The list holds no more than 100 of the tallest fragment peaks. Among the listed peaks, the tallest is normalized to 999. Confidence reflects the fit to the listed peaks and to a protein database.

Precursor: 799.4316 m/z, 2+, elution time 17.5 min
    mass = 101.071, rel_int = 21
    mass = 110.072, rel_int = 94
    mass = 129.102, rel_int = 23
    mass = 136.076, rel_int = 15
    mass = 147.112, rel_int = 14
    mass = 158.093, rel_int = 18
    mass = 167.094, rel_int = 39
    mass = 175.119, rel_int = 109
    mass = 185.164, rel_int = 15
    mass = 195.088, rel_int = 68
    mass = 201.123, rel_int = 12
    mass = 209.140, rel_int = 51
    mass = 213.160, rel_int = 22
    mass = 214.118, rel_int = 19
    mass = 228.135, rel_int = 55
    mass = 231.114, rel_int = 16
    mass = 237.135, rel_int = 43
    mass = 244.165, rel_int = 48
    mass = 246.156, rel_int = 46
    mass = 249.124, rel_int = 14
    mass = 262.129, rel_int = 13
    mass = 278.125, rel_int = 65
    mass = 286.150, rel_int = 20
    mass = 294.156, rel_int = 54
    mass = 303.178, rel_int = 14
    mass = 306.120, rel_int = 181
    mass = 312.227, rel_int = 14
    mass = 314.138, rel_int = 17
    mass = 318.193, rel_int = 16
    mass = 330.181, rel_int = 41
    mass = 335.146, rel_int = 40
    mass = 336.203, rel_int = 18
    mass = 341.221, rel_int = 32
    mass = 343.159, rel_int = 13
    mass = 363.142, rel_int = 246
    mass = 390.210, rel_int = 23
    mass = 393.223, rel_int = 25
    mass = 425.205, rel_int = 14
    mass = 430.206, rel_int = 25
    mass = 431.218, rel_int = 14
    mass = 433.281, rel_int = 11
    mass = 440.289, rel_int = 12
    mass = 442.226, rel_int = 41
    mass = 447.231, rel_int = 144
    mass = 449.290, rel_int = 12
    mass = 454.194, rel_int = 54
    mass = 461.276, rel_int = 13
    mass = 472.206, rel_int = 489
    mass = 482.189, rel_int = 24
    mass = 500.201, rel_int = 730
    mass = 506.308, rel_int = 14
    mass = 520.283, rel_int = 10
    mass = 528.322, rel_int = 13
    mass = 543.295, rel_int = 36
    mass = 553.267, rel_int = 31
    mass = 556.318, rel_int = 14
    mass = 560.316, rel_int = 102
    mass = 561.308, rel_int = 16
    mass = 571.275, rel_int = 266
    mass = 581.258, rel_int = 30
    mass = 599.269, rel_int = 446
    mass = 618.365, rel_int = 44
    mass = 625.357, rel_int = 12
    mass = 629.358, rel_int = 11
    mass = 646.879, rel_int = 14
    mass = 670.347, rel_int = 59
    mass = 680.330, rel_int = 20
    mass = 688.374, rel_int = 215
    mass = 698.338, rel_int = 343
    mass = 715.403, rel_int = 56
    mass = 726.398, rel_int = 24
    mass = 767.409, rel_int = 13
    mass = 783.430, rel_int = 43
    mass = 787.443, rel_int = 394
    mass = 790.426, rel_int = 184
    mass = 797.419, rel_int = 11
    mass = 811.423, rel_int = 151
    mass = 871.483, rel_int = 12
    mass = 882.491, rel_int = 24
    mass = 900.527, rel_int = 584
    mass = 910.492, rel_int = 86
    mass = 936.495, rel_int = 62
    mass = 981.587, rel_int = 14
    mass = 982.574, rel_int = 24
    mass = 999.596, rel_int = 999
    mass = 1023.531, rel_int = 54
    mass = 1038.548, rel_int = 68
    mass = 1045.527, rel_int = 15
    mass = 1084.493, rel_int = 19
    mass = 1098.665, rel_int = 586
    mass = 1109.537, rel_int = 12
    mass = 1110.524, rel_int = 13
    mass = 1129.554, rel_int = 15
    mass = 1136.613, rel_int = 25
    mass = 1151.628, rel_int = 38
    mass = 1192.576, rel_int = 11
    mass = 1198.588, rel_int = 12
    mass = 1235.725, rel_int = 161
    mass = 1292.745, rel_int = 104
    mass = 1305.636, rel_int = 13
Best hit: (-17.03)-QGHGHVVIVQIGSQR
Estimated confidence: firm, 99%
PTMs: cyclisation to pyroglutamate on the N-terminus
Molecular formula: C69H112N24O20
Calculated mass: 1596.8485 Da
Intensity explained: 90%
Cleavages seen: 13 of 14
Source protein: Chemotaxis protein CheA (VC_2063, Q9KQD7)
Location: 712-726
Organism: Vibrio cholerae
Residues whose order the peaks leave open: Q1-G2
Fragment matches: immonium Q at 101.071, immonium H at 110.072, y1-NH3 at 158.093, int. GH-CO at 167.094, y1 at 175.119, int. VI-CO at 185.164, int. GH at 195.088, int. HV-CO at 209.140, int. VI at 213.160, int. VQ at 228.135, int. HV at 237.135, a3 at 278.125, y2-NH3 at 286.150, int. GHV at 294.156, y2 at 303.178, b3 at 306.120, int. VVI at 312.227, a4 at 335.146, int. HVV at 336.203, int. IVQ at 341.221, b4 at 363.142, y3 at 390.210, int. GHVV at 393.223, y4-NH3 at 430.206, int. HGHV at 431.218, int. VIVQ at 440.289, y4 at 447.231, int. HVVI at 449.290, a5 at 472.206, b5-H2O at 482.189, b5 at 500.201, y5-NH3 at 543.295, y5 at 560.316, a6 at 571.275, b6-H2O at 581.258, b6 at 599.269, y11²⁺ at 618.365, y12²⁺ at 646.879, a7 at 670.347, b7-H2O at 680.330, y6 at 688.374, b7 at 698.338, y13²⁺ at 715.403, a8 at 783.430, y7 at 787.443, prec-H2O²⁺ at 790.426, b8 at 811.423, a9 at 882.491, y8 at 900.527, b9 at 910.492, y9-H2O at 981.587, y9-NH3 at 982.574, y9 at 999.596, b10 at 1038.548, y10 at 1098.665, b11 at 1151.628, y11 at 1235.725, y12 at 1292.745

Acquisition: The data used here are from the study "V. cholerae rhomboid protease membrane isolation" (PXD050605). Species of origin: Vibrio cholerae O1 biovar El Tor str. N16961. Experimental condition: strain: N16961; material: membrane fraction; fraction: gel band 10. Digestion was done with trypsin. Acquisition instrument: Orbitrap Fusion Lumos.